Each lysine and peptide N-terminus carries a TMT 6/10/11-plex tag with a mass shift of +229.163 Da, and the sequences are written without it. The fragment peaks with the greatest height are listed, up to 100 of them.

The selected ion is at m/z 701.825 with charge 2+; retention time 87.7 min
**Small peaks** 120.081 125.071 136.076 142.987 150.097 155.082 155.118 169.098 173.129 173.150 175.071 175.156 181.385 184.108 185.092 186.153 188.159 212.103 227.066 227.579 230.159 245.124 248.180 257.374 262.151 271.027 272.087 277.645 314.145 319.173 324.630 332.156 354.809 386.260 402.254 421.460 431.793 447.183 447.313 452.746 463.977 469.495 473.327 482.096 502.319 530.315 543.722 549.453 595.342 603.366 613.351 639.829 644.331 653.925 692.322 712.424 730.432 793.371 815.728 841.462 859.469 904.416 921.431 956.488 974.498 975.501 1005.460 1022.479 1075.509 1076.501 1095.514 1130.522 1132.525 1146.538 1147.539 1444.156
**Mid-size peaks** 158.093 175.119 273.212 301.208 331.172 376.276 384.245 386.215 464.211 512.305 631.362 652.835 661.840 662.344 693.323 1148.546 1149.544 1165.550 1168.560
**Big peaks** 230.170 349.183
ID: AT(ph)QTVEDSSR
Match probability: 98%
Competing matches: none
Formula: C50[13C]4H93N15[15N]O25P
Explained intensity: 53%
Bonds covered: 8 of 9
Source protein: Photosystem II reaction center protein H (psbH, P56780)
Taxon: Arabidopsis thaliana
Neutral mass: 1401.635 Da
Order not shown by the fragments: V5-E6
Interpreted peaks:
158.093,y1-NH3
175.071,internal SS
175.119,y1
230.170,intact tag
245.124,y2-NH3
262.151,y2
273.212,a1
301.208,b1
331.172,y3-H2O
332.156,y3-NH3
349.183,y3
384.245,b2-H3PO4
447.183,y4-NH3
464.211,y4
512.305,b3-H3PO4
613.351,b4-H3PO4
652.835,parent-H3PO4++
692.322,y6
712.424,b5-H3PO4
793.371,y7
841.462,b6-H3PO4
921.431,y8
956.488,b7-H3PO4

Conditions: The sample analysed here came from Arabidopsis thaliana. Sample details: material: leaf thylakoid membrane; extract: phosphopeptides (Fe3+-NTA IMAC enrichment); fraction: 03. Digestion: trypsin. Spectra from Q Exactive.